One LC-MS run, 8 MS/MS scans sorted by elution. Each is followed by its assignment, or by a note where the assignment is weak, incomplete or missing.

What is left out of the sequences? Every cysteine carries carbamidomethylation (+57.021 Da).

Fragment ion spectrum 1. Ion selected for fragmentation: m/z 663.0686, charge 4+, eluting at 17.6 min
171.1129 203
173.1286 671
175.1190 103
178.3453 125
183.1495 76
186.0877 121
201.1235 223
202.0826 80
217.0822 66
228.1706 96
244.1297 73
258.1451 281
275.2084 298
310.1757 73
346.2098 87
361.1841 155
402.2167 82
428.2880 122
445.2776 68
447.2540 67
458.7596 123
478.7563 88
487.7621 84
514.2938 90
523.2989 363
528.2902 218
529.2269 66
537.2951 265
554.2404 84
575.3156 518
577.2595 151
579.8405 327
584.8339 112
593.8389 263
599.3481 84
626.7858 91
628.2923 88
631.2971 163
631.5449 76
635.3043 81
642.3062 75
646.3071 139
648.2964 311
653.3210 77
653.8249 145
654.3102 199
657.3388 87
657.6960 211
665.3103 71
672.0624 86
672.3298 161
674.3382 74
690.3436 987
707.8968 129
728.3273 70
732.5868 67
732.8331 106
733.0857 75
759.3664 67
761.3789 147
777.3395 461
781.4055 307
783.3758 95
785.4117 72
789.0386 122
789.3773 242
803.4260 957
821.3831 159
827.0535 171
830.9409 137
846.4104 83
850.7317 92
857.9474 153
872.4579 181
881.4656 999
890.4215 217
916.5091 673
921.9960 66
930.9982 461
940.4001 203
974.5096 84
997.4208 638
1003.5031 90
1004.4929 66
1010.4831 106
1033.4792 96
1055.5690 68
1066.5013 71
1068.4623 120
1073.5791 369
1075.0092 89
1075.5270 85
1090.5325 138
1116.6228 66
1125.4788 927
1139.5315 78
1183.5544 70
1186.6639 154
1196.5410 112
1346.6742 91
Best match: VANSEESNLKDEDKSIESNDVAQK (prob. 0.90)
Peak labels: b2 171.1129, y2-NH3 258.1451, y3 346.2098, y4 445.2776, y6 674.3382, y7 761.3789, y21(3+) 789.0386, y14(2+) 789.3773, y22(3+) 827.0535, y23(3+) 850.7317, y8 890.4215, y9 1003.5031, y18(2+) 1010.4831, y19-NH3(2+) 1066.5013, y19(2+) 1075.0092, y10 1090.5325, y20(2+) 1139.5315

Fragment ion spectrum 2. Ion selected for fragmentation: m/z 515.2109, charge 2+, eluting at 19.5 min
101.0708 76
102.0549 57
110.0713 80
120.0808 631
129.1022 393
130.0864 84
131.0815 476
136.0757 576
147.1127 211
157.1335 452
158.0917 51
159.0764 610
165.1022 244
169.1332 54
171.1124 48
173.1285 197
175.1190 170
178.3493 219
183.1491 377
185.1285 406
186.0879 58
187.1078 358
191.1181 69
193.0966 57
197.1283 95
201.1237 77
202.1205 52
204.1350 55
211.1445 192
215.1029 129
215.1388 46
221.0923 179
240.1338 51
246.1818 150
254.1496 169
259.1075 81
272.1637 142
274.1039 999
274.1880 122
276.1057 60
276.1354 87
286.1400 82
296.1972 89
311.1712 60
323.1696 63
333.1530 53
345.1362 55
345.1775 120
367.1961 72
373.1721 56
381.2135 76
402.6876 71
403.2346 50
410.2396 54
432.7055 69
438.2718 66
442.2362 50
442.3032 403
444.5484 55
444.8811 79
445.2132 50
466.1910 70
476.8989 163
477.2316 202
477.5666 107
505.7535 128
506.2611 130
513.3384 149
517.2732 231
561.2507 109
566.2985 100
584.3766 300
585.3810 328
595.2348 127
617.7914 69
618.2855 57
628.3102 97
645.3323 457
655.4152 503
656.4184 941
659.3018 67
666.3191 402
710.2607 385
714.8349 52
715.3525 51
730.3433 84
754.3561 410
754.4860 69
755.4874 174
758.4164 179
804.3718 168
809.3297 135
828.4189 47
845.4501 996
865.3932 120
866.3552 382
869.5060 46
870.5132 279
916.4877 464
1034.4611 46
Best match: YGVDEMCR (prob. 0.90)
Peak labels: imm. E 102.0549, imm. Y 136.0757, y1-NH3 158.0917, y1 175.1190, a2 193.0966, b2 221.0923, y3 466.1910, y4 595.2348, y5 710.2607, y6 809.3297, y7 866.3552
Apparently also in the isolation window: SADVAAAPVVK/2 at m/z 514.29, with y1 147.1127, b2 159.0764, y2 246.1818, b3 274.1039, b4 373.1721, y4 442.3032, y5 513.3384, y6 584.3766, y7 655.4152, y8 754.4860, y9 869.5060

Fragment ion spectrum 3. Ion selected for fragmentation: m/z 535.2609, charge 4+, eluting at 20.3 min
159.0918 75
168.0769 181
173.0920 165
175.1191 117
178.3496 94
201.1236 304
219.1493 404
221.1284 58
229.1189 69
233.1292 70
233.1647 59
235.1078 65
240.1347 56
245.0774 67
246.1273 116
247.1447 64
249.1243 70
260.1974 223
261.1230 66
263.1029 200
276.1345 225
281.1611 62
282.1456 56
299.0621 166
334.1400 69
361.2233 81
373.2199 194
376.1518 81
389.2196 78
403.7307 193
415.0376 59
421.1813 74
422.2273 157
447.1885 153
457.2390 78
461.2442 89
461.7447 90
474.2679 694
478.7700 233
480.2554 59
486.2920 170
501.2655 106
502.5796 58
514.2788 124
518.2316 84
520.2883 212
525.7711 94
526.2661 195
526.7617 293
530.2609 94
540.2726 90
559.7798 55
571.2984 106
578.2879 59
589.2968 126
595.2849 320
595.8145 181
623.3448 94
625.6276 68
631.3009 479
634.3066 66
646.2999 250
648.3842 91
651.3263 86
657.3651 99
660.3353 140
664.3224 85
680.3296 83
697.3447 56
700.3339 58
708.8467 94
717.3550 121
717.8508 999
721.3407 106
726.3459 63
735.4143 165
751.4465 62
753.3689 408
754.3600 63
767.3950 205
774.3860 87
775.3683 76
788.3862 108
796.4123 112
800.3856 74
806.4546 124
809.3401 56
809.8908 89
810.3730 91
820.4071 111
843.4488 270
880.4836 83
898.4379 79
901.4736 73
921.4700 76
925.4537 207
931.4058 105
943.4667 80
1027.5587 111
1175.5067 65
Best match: FVCLNKEECAIKPQNCK (prob. 0.90)
Peak labels: a2 219.1493, b2 247.1447, y3 421.1813, y9(2+) 559.7798, y15(3+) 631.3009, b5 634.3066, y5 646.2999, y16(3+) 664.3224, y6 774.3860, y13(2+) 809.8908
Apparently also in the isolation window: FDASKFPTR/2 at m/z 534.78, with y1 175.1191, b2 263.1029, b3 334.1400, y3 373.2199, y4 520.2883, y5 648.3842, y6 735.4143, y7 806.4546

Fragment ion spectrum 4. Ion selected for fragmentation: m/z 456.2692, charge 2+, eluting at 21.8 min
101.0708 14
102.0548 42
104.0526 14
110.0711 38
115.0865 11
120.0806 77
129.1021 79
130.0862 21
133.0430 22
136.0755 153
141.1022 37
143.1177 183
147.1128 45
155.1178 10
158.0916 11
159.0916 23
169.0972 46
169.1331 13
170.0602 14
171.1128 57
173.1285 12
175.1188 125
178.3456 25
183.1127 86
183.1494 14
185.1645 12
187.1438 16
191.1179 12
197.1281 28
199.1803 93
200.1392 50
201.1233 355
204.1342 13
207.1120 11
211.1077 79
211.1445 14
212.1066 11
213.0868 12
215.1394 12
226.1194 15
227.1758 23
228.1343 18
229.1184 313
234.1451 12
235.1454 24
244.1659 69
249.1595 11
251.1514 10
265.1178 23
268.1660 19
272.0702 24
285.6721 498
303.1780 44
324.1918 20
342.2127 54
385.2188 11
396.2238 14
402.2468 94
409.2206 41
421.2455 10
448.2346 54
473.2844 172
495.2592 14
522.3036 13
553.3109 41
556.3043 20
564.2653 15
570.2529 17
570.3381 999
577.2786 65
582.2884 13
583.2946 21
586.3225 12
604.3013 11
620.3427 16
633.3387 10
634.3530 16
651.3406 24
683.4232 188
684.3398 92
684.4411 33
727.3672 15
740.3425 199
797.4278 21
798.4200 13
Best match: EVLPAVQR (prob. 0.99)
Peak labels: imm. Q 101.0708, a1 102.0548, int PA-CO 141.1022, int AV-CO 143.1177, y1-NH3 158.0916, int PA 169.0972, int AV 171.1128, y1 175.1188, int LP-CO 183.1494, int VQ-CO 200.1392, a2 201.1233, b2-H2O 211.1077, int LP 211.1445, int VQ 228.1343, b2 229.1184, int PAV 268.1660, y5(2+) 285.6721, y2 303.1780, b3-H2O 324.1918, y6(2+) 342.2127, y3-NH3 385.2188, int PAVQ 396.2238, y3 402.2468, b4-H2O 421.2455, y4 473.2844, y5-NH3 553.3109, y5 570.3381, y6 683.4232

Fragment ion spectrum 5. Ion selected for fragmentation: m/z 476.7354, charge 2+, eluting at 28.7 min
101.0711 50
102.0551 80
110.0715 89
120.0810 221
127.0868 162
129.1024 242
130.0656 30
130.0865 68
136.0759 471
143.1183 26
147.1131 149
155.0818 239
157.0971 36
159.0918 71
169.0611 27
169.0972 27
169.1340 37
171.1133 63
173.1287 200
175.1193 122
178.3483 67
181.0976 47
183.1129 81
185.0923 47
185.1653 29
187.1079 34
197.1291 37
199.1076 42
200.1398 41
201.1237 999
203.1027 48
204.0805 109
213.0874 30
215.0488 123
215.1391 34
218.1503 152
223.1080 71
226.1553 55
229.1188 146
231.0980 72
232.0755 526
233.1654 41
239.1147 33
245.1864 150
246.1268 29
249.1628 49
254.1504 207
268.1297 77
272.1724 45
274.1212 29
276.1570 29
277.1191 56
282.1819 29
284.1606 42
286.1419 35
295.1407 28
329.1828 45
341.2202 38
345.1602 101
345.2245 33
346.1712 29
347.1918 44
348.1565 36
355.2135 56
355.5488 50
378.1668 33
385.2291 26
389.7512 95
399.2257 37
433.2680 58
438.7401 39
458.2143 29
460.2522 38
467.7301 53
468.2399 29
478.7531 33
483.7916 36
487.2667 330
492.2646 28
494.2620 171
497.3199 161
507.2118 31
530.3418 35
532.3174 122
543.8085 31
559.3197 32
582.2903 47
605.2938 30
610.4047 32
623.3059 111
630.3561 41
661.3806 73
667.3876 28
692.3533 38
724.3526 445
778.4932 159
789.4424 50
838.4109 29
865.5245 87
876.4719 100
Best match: DLTEFEAK (prob. 0.99)
Peak labels: imm. E 102.0551, imm. F 120.0810, y1-H2O 129.1024, y1-NH3 130.0865, y1 147.1131, y2-H2O 200.1398, a2 201.1237, y2 218.1503, b2 229.1188, y3-H2O 329.1828, y3 347.1918, int FEA 348.1565, int TEF 378.1668, precursor-H2O(2+) 467.7301, y4 494.2620, int TEFE 507.2118, y5-H2O 605.2938, y5 623.3059, y6 724.3526

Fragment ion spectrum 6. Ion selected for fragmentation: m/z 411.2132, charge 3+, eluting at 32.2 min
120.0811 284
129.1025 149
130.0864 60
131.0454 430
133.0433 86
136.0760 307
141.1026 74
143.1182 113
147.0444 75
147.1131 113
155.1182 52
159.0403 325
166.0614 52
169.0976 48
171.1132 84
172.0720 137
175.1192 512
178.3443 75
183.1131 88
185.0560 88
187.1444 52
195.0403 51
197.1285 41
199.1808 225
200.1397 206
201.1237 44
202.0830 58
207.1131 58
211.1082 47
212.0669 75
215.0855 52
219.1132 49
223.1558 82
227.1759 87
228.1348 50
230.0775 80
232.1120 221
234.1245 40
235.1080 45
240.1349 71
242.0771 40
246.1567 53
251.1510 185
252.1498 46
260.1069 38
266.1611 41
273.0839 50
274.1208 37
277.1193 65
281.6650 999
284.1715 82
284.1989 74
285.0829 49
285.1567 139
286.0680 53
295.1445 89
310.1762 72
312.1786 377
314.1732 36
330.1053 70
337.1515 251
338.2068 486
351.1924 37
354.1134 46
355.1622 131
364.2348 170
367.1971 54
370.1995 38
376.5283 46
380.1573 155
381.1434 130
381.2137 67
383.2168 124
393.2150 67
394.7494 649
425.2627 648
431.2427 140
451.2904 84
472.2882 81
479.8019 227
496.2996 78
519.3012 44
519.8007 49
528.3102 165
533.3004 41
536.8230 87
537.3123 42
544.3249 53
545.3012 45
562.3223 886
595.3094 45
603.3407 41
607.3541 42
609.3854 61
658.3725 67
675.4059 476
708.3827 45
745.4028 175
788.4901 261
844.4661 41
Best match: NLCVSNIFHK (prob. 0.90)
Peak labels: imm. F 120.0811, y1-H2O 129.1025, y1-NH3 130.0864, imm. C(cam) 133.0433, y1 147.1131, a2 200.1397, b2-NH3 211.1082, b2 228.1348, y2-H2O 266.1611, y2 284.1715, y3 431.2427, y4 544.3249, y5 658.3725, y6 745.4028, y7 844.4661

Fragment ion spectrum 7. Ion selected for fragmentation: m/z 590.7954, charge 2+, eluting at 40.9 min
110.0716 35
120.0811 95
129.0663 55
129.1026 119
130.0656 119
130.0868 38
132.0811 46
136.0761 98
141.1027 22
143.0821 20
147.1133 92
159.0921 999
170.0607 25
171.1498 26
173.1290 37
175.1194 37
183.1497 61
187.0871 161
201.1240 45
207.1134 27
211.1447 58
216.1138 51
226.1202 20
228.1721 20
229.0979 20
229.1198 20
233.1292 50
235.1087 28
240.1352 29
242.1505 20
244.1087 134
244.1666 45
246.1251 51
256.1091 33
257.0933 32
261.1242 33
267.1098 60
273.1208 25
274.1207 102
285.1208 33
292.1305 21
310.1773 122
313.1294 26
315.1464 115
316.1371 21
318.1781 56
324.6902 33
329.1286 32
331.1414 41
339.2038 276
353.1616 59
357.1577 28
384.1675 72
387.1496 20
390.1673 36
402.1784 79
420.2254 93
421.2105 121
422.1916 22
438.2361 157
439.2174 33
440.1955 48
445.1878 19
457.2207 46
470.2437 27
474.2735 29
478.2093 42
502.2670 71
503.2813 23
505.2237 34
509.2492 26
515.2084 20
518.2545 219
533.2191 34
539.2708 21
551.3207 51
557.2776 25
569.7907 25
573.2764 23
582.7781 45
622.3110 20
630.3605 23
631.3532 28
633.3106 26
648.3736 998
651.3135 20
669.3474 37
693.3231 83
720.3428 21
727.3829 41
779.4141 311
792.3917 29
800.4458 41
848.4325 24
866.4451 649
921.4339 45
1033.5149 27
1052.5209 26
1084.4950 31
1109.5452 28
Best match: QFGSETPMKR (prob. 0.45)
Peak labels: imm. F 120.0811, y1 175.1194, b3-H2O 315.1464, b4-H2O 402.1784, y9-NH3(2+) 518.2545, y7 848.4325, y9 1052.5209

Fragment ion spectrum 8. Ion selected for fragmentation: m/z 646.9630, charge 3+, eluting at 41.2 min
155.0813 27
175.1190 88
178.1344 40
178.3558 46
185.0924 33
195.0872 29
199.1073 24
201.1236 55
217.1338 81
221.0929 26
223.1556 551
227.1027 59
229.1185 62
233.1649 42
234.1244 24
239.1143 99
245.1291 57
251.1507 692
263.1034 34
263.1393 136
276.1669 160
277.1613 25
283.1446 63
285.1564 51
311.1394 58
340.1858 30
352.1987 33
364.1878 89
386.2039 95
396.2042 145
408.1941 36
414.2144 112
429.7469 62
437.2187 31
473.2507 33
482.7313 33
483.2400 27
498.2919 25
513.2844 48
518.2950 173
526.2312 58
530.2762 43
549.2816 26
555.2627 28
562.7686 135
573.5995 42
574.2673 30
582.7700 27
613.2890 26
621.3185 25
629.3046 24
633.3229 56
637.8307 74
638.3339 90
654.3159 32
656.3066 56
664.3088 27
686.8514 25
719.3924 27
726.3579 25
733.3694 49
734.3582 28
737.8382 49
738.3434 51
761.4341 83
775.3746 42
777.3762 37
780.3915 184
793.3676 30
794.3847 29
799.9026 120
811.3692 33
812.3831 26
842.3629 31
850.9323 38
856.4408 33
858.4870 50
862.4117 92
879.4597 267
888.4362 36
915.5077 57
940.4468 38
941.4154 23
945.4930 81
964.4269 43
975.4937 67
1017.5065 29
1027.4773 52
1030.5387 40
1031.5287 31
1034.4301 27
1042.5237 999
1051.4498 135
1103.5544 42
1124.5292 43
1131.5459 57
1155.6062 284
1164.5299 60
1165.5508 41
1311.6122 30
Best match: YGPFYFISGNEDNCKK (prob. 0.90)
Peak labels: b2 221.0929, y9(2+) 526.2312, y4 549.2816, y14(3+) 573.5995, y10-NH3(2+) 574.2673, y10(2+) 582.7700, y11(2+) 656.3066, y5 664.3088, y12(2+) 737.8382, y12(2+) iso1 738.3434, y13(2+) 811.3692, b7 888.4362, y8 964.4269, y9-NH3 1034.4301, y9 1051.4498, y10 1164.5299, y11 1311.6122
Apparently also in the isolation window: HLYVFDLETR/2 at m/z 646.83, with y1 175.1190, b2 251.1507, y2 276.1669, b3 414.2144, b4 513.2844, y4 518.2950, y5 633.3229, b6 775.3746, y6 780.3915, y7 879.4597, b8 1017.5065, y8 1042.5237, y9 1155.6062

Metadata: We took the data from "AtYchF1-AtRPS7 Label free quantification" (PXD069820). Sample from Arabidopsis thaliana. Sample details: material: whole seedlings; time: 11 days old. Peptides were produced with trypsin as the protease. The instrument in this experiment was Orbitrap Fusion Lumos; ions were fragmented by HCD.